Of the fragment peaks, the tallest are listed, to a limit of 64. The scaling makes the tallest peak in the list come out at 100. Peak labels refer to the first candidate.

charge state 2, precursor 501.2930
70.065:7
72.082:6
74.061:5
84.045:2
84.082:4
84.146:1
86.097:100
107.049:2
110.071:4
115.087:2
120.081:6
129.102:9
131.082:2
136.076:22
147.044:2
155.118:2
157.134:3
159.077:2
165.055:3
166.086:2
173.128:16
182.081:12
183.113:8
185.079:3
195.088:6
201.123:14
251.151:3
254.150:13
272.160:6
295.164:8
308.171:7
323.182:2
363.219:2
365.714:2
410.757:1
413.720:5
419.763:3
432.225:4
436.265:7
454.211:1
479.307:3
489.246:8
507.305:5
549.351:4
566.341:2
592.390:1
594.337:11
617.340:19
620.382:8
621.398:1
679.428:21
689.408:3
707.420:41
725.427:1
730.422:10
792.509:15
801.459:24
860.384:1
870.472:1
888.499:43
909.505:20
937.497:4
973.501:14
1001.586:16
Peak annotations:
y1 182.081
y2 295.164
y3 432.225
y4 489.246
y5 617.340
y6 730.422
y6 2+ 365.714
y7 801.459
y8 888.499
b2 201.123
b3 272.160
b7 707.420
b8 2+ 410.757
b2-H2O 183.113
b3-H2O 254.150
b7-H2O 689.408
a2 173.128
a7 679.428
SA-CO internal 131.082
SA internal 159.077
GH internal 195.088
HL internal 251.151
GHL internal 308.171
KGH internal 323.182
LKGH internal 436.265
imm K-NH3 84.082
imm L/I 86.097
imm H 110.071
imm Y 136.076
Assignment: LSALKGHLY (prob. 99%)
Monoisotopic mass: 1000.5706 Da; Precursor error: +0.9 ppm; Protein's organism: Homo sapiens; Neutral mass: 1000.571 Da; Order not fixed by the main ion series: none

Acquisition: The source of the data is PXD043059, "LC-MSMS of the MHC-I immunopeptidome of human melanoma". The analysed material came from Homo sapiens. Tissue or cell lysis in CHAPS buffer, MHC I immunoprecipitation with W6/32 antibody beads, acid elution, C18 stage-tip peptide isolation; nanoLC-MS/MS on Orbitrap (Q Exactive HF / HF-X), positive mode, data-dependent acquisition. Sample details: extract: MHC class I immunoprecipitated peptides. Measurement was carried out with no protease digestion.